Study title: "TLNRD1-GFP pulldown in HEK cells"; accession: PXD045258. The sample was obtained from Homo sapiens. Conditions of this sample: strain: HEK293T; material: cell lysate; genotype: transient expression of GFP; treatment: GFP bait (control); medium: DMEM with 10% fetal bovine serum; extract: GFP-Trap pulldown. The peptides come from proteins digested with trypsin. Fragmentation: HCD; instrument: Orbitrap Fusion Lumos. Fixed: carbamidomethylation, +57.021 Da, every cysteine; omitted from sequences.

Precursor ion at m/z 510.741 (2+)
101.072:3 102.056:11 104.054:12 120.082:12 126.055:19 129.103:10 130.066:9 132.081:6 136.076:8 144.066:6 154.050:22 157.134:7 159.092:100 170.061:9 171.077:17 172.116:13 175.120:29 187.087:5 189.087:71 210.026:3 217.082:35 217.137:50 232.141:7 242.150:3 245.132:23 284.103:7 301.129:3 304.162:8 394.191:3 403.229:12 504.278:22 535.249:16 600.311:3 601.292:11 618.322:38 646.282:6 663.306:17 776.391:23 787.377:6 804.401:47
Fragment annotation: 159.092 -> imm. W; 189.087 -> a2; 804.401 -> y6; 618.322 -> y5; 217.082 -> b2; 175.120 -> y1; 504.278 -> y4; 403.229 -> y3; 601.292 -> y5-17; 102.056 -> imm. E; 304.162 -> y2; 787.377 -> y6-17; 394.191 -> y6-17^2; 301.129 -> internal-WN; 600.311 -> y5-18
Ranked matches: {"SEWNTVER": "99%"}
Explained intensity: 56%
Bonds covered: 6 of 7
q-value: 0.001
Source protein: Pescadillo homolog (PES1, O00541)
Protein positions: 99-106
Taxon: Homo sapiens
Measured neutral mass: 1019.467 Da
Residues whose order the peaks leave open: S1-E2